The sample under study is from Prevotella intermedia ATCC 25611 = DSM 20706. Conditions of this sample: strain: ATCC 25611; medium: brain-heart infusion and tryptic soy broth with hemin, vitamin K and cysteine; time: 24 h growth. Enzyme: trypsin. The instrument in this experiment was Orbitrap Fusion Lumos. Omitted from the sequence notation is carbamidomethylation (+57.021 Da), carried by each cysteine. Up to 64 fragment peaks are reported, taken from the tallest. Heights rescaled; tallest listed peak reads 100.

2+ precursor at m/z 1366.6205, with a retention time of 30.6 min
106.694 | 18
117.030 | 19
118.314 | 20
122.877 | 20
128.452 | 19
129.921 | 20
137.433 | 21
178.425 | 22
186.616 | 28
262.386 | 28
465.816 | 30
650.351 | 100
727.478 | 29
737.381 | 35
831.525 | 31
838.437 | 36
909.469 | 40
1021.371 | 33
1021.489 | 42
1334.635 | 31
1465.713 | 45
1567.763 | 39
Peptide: LSTM[Oxidation]NESNCITLEQGEATSPKDYK
Match confidence: low
Measured neutral mass: 2731.226 Da
Ion assignments:
- 650.35: y5
- 1465.71: y13
- 1021.49: y9-17
- 909.47: y8
- 838.44: y7
- 737.38: y6
- 1334.64: y12-18